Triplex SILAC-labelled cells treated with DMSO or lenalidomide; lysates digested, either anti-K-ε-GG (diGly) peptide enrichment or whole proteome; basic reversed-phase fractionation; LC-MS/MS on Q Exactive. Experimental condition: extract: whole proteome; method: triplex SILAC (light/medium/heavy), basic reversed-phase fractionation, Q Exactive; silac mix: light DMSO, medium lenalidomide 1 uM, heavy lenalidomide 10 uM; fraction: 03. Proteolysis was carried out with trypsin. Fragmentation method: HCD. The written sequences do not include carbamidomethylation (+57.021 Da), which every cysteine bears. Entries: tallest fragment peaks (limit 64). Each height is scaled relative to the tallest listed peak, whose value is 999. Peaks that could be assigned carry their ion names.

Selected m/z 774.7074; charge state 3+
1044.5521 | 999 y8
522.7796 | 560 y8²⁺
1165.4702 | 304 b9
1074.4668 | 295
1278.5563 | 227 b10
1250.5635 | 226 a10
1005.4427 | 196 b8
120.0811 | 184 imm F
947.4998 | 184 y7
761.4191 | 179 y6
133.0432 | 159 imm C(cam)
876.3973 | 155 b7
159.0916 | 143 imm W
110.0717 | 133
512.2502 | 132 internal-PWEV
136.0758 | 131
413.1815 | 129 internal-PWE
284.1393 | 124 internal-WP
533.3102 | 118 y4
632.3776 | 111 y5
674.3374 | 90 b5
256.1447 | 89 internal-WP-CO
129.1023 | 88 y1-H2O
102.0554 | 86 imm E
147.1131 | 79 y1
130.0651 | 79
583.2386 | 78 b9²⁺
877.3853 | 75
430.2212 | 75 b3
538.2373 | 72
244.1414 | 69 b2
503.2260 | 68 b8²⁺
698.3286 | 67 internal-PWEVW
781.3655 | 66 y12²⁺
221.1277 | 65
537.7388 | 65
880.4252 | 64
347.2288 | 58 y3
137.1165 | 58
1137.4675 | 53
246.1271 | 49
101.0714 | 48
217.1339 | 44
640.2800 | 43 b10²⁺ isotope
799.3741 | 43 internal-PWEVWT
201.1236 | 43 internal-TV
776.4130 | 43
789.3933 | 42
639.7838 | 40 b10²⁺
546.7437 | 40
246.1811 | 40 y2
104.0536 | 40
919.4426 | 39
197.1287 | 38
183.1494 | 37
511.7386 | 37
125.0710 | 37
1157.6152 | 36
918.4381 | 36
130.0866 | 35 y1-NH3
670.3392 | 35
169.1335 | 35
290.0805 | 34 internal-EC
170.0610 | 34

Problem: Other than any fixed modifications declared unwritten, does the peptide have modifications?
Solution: The answer is no.

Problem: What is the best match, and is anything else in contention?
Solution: {"SRWPFSDECIPWEVWTVK": 0.99}

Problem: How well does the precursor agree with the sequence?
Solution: With a calculated m/z of 774.7053, the error comes to +2.8 ppm.

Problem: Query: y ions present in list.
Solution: y1, y2, y3, y4, y5, y6, y7, y8 and y12.